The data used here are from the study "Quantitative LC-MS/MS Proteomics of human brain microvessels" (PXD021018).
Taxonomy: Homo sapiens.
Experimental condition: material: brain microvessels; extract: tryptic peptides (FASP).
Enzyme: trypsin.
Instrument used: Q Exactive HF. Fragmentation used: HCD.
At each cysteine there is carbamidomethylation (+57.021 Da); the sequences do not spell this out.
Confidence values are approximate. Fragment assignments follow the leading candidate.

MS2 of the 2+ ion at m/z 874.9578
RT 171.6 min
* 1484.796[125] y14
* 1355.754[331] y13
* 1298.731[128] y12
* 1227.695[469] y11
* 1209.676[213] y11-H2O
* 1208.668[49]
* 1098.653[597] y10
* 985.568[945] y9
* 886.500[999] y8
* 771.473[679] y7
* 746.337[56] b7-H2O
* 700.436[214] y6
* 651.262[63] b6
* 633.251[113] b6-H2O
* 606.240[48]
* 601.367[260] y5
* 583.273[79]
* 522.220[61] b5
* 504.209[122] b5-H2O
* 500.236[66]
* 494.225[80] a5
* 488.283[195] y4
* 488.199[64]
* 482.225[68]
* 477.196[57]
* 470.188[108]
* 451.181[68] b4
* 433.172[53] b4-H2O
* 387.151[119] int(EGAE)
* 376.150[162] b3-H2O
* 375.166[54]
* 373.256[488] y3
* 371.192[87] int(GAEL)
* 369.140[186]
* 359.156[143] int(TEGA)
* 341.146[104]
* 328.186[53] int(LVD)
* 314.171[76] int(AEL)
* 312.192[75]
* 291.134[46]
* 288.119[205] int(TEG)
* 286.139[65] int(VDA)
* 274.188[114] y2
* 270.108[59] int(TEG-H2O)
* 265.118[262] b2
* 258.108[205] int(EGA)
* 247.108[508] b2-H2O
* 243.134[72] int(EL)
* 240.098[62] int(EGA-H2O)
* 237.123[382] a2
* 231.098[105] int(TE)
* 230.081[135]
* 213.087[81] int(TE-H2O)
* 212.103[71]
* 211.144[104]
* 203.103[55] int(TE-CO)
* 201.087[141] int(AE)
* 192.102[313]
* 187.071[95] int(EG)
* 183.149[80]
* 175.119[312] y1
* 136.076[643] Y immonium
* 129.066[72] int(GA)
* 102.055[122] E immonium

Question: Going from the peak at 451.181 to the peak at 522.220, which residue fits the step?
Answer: Difference 71.039, in line with alanine (A) (residue mass 71.037).

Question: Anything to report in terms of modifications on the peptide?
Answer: No, none.

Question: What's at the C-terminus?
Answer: R, arginine.

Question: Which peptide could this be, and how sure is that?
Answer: YTEGAELVDAVLDVVR (0.99)

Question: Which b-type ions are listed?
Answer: b2, b4, b5 and b6.

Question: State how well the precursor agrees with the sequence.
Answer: m/z calculated: 874.9569. Resulting error: +1.0 ppm.

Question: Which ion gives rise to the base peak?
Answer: At m/z 886.500 the ion is y8, which denotes the last 8 residues (DAVLDVVR), charge 1+.